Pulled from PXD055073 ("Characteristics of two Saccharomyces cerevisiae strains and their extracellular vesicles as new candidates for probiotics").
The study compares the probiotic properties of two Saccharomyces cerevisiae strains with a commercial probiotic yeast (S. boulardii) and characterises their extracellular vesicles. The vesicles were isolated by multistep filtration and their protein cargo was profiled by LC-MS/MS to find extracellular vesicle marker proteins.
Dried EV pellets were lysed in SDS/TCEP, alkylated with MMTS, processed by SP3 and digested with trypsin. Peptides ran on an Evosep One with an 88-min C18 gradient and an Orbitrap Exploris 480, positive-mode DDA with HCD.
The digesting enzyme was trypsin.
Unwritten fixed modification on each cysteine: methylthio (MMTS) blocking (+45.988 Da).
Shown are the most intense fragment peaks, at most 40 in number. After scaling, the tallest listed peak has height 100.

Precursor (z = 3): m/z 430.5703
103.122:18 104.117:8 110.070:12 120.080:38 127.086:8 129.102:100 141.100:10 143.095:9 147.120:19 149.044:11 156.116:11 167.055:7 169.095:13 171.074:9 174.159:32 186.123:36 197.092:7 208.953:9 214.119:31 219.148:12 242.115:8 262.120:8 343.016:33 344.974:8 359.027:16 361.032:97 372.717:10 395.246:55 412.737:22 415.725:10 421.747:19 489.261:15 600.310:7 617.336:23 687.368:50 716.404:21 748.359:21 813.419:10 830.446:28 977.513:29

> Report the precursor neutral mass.
First m/z − 1.00728, then × 3: 1288.689 Da.

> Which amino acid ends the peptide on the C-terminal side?
K = lysine.

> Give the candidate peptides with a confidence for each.
VNVFNVNNNKK
Est. probability: 0.99
Other possibilities: none in contention

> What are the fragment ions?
{"120.080": "F immonium", "129.102": "y1-H2O", "186.123": "a2", "197.092": "b2-NH3", "214.119": "b2", "415.725": "y7++", "489.261": "y8++", "600.310": "y5-NH3", "617.336": "y5", "716.404": "y6", "813.419": "y7-NH3", "830.446": "y7", "977.513": "y8"}